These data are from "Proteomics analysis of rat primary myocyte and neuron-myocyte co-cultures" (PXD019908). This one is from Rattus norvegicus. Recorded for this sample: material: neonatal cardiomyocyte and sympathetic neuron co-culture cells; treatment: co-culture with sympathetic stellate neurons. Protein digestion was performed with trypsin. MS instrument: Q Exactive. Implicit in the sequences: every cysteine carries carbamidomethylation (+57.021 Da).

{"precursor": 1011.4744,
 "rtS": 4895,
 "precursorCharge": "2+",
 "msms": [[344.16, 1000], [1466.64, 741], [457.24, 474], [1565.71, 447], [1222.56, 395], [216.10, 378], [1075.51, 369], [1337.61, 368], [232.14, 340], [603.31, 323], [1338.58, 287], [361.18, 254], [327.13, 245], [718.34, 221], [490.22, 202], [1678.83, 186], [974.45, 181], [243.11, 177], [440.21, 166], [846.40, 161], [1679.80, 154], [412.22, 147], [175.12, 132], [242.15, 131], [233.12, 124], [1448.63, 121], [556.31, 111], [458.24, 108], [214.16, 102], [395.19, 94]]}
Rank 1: TNQLVEDFTQQDLEEGR
Certainty: near certain, 99%
PTMs: none; Error: +0.2 ppm; Cleavages seen: 15 of 16; From protein: Chondroitin sulfate proteoglycan 4 (Cspg4, Q00657); Residues: 2110-2126; Order not fixed by the main ion series: T1-N2
Peak assignments:
y1	175.12
y2	232.14
y3	361.18
y4	490.22
y5	603.31
y6	718.34
y7	846.40
y8	974.45
y9	1075.51
y10	1222.56
y11	1337.61
y12	1466.64
y13	1565.71
b2	216.10
b3	344.16
b4	457.24
b5	556.31
y12-18	1448.63
b3-17	327.13
b4-17	440.21
QL-28 internal	214.16
QL internal	242.15
NQ internal	243.11